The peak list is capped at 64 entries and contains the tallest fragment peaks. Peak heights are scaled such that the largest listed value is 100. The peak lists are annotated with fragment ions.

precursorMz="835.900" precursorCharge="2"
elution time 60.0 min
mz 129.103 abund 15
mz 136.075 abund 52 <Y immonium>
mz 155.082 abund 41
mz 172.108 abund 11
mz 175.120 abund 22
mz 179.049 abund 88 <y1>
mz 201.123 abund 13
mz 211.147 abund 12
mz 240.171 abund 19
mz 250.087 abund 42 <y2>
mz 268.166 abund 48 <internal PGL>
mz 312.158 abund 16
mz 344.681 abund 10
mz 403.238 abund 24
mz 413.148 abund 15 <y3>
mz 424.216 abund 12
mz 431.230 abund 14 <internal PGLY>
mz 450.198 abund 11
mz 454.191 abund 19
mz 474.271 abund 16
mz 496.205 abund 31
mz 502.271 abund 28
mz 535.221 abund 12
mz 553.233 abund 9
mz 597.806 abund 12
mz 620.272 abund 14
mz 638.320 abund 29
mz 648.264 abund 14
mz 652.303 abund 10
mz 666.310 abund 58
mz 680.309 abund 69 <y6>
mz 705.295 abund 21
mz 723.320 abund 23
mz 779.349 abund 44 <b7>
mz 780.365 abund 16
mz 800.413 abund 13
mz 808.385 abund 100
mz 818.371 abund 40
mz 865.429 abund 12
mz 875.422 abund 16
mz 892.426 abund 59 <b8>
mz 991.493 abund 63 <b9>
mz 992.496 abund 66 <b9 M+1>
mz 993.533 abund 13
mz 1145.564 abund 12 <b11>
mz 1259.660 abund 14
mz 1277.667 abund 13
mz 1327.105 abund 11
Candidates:
  HVNGQDQIVPGLYAC(cam) [almost certain, 99%]
Molecular formula: C72H111N21O23S
Intensity explained: 43%
Bond coverage: 7 of 14
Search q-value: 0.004
From protein: Succinate dehydrogenase [ubiquinone] flavoprotein subunit, mitochondrial (SDHA, P31040)
Precursor neutral mass: 1669.785 Da
Order taken from the database: H1-Q7, P10-G11

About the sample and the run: Organism: Homo sapiens. Recorded for this sample: material: laser-microdissected kidney biopsy tissue (FFPE); clinical group: idiopathic nephrotic syndrome. For digestion, trypsin was used. Instrument: Orbitrap Exploris 480, HCD.